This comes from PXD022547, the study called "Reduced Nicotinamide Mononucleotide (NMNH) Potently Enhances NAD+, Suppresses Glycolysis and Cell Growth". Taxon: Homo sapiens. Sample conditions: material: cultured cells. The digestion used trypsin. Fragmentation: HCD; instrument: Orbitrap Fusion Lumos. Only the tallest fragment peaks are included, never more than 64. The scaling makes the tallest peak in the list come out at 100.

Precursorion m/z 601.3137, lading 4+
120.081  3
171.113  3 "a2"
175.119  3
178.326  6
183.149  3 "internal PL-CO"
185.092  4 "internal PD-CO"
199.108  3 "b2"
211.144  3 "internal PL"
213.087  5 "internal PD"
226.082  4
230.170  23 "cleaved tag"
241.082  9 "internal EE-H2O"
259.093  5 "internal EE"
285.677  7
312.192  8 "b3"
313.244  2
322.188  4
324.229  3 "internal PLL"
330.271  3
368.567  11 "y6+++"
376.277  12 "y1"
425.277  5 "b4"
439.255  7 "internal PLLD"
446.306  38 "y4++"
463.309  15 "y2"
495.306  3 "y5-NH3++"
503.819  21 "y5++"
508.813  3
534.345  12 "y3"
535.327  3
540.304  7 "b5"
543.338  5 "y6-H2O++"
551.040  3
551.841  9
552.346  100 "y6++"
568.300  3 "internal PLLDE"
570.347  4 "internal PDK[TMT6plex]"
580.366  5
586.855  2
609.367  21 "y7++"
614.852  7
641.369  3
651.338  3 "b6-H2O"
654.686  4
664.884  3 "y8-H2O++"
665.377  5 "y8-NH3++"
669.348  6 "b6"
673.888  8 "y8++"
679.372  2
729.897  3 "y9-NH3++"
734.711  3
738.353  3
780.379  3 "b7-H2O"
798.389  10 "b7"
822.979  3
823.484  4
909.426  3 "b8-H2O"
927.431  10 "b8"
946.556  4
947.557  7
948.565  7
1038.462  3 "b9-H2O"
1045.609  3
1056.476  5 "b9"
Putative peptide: TPLLDEEEEENPDK[TMT6plex]ASK[TMT6plex]
Est. probability: 99%
Close rivals: none close
PTMs: a TMT 6/10/11-plex tag on K14 and a TMT 6/10/11-plex tag on K17; Elemental formula: C97[13C]8H170N22[15N]2O39; Theoretical neutral mass: 2401.2266 Da; Cleavages seen: 15 of 16; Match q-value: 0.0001; From protein: Plasma membrane calcium-transporting ATPase 4 (ATP2B4, P23634); Precursor neutral mass: 2401.226 Da